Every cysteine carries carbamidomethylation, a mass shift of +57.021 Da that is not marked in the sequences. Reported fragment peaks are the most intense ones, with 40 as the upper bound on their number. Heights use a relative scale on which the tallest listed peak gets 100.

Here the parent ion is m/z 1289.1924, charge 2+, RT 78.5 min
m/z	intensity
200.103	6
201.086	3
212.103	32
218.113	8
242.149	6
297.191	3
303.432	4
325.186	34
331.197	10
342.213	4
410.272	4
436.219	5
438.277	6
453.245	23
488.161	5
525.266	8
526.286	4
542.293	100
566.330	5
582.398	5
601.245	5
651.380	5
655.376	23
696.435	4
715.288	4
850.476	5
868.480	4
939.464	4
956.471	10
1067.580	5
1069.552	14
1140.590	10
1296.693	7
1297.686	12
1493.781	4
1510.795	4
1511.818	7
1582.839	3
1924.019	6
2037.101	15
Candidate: NDEELNKLLAGVTIAQGGVLPNIQA - confident
Modified residues: none
Molecular formula: C112H189N31O38
Monoisotopic mass: 2576.3810 Da
Error: -4.2 ppm
Intensity explained: 75%
Backbone bonds with an ion: 12 of 24
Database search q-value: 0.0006
Protein's organism: Stylophora pistillata
Fragment matches:
- y5, 542.293
- internal-LPN, 325.186
- internal-PN, 212.103
- internal-PNIQ, 453.245
- y6, 655.376
- b9, 1069.552
- b10, 1140.590
- b8, 956.471
- y3, 331.197
- y5-NH3, 525.266
- y2, 218.113
- internal-IQ, 242.149
- y2-H2O, 200.103
- b4, 488.161
- b5, 601.245
- y11, 1067.580
- y9, 868.480
- b14-NH3, 1493.781
- b14, 1510.795
- b6, 715.288
- y2-NH3, 201.086

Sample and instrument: The digest was prepared with trypsin. Precursors were fragmented using HCD.